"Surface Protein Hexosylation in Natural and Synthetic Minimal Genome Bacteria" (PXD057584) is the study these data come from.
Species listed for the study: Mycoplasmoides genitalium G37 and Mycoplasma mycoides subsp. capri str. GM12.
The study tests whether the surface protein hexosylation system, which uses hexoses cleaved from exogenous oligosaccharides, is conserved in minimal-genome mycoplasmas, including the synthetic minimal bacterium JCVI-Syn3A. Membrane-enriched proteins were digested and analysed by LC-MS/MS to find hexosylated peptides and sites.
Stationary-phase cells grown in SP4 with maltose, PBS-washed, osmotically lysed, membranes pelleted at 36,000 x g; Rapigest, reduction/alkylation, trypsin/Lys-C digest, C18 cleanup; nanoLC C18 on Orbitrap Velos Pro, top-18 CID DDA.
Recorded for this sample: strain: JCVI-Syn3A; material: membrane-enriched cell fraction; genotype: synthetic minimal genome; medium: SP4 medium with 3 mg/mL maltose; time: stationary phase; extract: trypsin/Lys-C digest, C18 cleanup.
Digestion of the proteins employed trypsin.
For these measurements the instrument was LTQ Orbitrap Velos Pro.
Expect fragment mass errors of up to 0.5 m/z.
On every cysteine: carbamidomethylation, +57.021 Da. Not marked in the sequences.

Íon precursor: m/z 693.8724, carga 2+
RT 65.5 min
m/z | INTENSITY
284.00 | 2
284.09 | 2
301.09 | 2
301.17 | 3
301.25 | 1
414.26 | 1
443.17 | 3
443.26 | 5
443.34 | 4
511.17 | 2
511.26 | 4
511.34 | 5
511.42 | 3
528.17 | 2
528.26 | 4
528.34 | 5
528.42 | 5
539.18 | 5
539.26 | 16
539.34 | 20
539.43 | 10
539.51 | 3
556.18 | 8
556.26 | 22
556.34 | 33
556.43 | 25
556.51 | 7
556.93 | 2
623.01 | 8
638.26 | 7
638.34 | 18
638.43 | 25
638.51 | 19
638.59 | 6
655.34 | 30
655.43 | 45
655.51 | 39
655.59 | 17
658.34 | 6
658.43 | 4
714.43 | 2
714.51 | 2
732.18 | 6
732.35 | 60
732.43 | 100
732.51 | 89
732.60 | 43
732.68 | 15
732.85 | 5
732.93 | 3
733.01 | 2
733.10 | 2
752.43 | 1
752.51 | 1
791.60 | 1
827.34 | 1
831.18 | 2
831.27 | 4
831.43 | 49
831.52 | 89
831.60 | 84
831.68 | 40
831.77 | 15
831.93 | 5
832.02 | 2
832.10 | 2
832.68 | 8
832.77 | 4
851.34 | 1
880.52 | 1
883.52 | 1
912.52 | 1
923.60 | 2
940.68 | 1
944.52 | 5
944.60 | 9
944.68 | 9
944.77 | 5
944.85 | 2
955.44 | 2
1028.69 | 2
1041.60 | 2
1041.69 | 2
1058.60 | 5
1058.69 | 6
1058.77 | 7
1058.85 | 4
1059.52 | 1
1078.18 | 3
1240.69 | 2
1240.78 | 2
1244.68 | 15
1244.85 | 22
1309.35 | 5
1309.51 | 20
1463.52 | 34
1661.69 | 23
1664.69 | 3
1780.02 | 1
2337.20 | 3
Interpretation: AAWNIVPSTTGAAK (99%)
Chemical formula: C62H99N17O19
Explained intensity: 30%
Bond coverage: 9 of 13
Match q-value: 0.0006
From protein: Glyceraldehyde-3-phosphate dehydrogenase (gap, A0AAE2EJ88)
Specificity: one end was not made by the enzyme
Order taken from the database: S8-T9, T10-A13
Fragment annotation: 301.17 (a3+); 443.26 (b4+); 528.34 (a5+); 539.34 (b5-NH3+); 556.34 (b5+); 623.01 (y12++); 638.43 (b6-NH3+); 655.43 (b6+); 658.34 (y13++); 714.51 (y8-H2O+); 732.43 (y8+); 752.51 (b7+); 831.52 (y9+); 923.60 (b9-NH3+); 940.68 (b9+); 944.68 (y10+); 1058.77 (y11+); 1240.69 (b13+); 1244.85 (y12+)